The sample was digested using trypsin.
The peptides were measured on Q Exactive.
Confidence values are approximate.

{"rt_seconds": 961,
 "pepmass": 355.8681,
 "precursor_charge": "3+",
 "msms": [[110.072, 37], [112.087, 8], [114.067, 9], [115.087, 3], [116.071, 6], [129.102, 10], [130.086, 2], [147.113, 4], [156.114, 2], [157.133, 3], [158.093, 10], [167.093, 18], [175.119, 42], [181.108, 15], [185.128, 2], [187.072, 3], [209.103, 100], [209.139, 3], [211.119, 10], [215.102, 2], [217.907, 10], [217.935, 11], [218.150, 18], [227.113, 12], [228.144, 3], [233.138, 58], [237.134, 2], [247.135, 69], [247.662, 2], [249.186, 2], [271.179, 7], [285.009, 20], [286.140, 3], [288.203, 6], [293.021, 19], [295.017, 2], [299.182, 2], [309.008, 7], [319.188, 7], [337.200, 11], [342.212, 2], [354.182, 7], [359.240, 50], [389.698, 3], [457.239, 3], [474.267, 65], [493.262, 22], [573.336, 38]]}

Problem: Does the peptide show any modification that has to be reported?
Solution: Yes. What should be reported: carbamidomethylation on H4.

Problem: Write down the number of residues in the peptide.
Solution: Number of residues: 9.

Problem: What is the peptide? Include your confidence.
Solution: ARAH(cam)VDALR [fairly confident]

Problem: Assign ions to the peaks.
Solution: 175.119 = y1 | 288.203 = y2 | 359.240 = y3 | 474.267 = y4 | 573.336 = y5 | 228.144 = b2 | 299.182 = b3 | 493.262 = b4 | 247.135 = b4^2+ | 354.182 = b6^2+ | 389.698 = b7^2+ | 158.093 = y1-17 | 271.179 = y2-17 | 342.212 = y3-17 | 457.239 = y4-17 | 211.119 = b2-17 | 157.133 = internal AL-28 | 185.128 = internal AL | 187.072 = internal DA | 215.102 = internal VD | 286.140 = internal VDA | 110.072 = immonium H | 112.087 = immonium R-17

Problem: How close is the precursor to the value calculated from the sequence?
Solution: Error in ppm: -1.4 (calculated m/z 355.8686).

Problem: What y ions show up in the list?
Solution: y1, y2, y3, y4 and y5.

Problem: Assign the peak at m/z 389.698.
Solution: The identity of the m/z 389.698 peak is b7^2+: the first 7 residues (ARAHVDA), charge 2+.